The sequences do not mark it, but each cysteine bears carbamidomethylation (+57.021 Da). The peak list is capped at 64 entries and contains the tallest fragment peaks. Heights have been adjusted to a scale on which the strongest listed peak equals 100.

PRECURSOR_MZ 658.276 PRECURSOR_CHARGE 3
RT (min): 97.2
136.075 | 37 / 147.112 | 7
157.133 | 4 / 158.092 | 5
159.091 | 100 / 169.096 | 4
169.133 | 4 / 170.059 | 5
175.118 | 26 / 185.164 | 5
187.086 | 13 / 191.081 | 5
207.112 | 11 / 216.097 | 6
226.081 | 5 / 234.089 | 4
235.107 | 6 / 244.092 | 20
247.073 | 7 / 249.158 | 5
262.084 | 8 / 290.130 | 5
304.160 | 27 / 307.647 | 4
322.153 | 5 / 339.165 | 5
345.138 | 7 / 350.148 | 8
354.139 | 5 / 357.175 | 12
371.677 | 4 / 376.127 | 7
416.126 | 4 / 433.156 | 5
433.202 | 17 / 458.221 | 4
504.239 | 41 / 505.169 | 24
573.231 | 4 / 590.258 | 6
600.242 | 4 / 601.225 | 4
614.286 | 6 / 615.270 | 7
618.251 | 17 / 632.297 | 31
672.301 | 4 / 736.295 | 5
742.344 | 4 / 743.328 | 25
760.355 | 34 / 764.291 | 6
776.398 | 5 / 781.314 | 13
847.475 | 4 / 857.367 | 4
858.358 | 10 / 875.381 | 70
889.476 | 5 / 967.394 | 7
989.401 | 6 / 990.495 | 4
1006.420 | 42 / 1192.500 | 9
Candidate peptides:
  CTNELYWMDQQAEER	99%
PTMs: only the fixed ones; Elemental formula: C82H121N23O30S2; Intensity explained: 86%; Cleavages seen: 13 of 14; Source protein: Periplakin (PPL, A0A671V0I1); Position in protein: 218-232; Species: Sparus aurata
Peak labels:
159.091	imm. W
875.381	y7
1006.420	y8
504.239	y4
136.075	imm. Y
760.355	y6
632.297	y5
304.160	y2
175.118	y1
743.328	y6-NH3
505.169	b4
244.092	internal-NE
618.251	b5
433.202	y3
781.314	b6
357.175	internal-NEL
858.358	y7-NH3
1192.500	y9
262.084	b2
350.148	internal-YW
247.073	internal-MD
376.127	b3
967.394	b7
615.270	y5-NH3
345.138	internal-TNE
764.291	b6-NH3
590.258	a5
614.286	y5-H2O
989.401	y8-NH3
216.097	internal-TN
322.153	internal-YW-CO
158.092	y1-NH3
226.081	internal-NE-H2O
339.165	internal-NEL-H2O
857.367	y7-H2O
458.221	internal-TNEL
601.225	b5-NH3
742.344	y6-H2O
600.242	b5-H2O
371.677	y6-H2O++
234.089	a2
307.647	y5-H2O++

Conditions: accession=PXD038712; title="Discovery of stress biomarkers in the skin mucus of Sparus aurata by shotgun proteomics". Source organism: Sparus aurata. Sample details: material: skin mucus; treatment: hypoxia. Digested with trypsin. The measurements were made on Q Exactive.